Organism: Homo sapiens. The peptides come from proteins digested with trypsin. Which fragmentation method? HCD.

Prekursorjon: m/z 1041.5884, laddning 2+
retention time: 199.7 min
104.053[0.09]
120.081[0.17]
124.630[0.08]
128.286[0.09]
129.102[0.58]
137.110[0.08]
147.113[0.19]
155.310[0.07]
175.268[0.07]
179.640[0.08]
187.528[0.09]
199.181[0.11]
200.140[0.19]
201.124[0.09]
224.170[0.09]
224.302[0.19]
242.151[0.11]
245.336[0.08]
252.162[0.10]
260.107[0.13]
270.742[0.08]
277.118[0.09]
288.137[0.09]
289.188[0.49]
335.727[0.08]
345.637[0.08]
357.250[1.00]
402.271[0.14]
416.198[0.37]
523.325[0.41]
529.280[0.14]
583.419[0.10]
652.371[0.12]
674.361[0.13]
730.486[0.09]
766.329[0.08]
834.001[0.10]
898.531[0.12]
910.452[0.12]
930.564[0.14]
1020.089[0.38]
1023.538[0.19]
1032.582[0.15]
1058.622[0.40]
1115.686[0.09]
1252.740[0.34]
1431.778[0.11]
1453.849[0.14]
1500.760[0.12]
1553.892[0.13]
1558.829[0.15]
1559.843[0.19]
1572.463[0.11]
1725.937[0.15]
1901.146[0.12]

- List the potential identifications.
  [+43.0058]-LMQITSLHSLNAFLLPIK, probability 90%

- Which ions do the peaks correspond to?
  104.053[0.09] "immonium M"
120.081[0.17] "immonium F"
124.630[0.08] "?"
128.286[0.09] "?"
129.102[0.58] "a(1)"
137.110[0.08] "?"
147.113[0.19] "y(1)"
155.310[0.07] "?"
175.268[0.07] "?"
179.640[0.08] "?"
187.528[0.09] "?"
199.181[0.11] "?"
200.140[0.19] "?"
201.124[0.09] "internal-SL"
224.170[0.09] "?"
224.302[0.19] "?"
242.151[0.11] "internal-QI"
245.336[0.08] "?"
252.162[0.10] "?"
260.107[0.13] "internal-MQ"
270.742[0.08] "?"
277.118[0.09] "?"
288.137[0.09] "b(2)"
289.188[0.49] "?"
335.727[0.08] "?"
345.637[0.08] "?"
357.250[1.00] "y(3)"
402.271[0.14] "?"
416.198[0.37] "b(3)"
523.325[0.41] "?"
529.280[0.14] "b(4)"
583.419[0.10] "y(5)"
652.371[0.12] "?"
674.361[0.13] "?"
730.486[0.09] "y(6)"
766.329[0.08] "?"
834.001[0.10] "y(15)++"
898.531[0.12] "y(8)-NH3"
910.452[0.12] "?"
930.564[0.14] "?"
1020.089[0.38] "?"
1023.538[0.19] "?"
1032.582[0.15] "prec-H2O++"
1058.622[0.40] "?"
1115.686[0.09] "y(10)"
1252.740[0.34] "y(11)"
1431.778[0.11] "?"
1453.849[0.14] "?"
1500.760[0.12] "?"
1553.892[0.13] "y(14)"
1558.829[0.15] "?"
1559.843[0.19] "?"
1572.463[0.11] "?"
1725.937[0.15] "b(15)"
1901.146[0.12] "?"

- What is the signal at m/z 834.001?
  The signal at m/z 834.001 corresponds to y(15)++, namely the last 15 residues (ITSLHSLNAFLLPIK), charge 2+.

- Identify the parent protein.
  GMP synthase [glutamine-hydrolyzing] (GMPS, P49915), residues 498 to 515.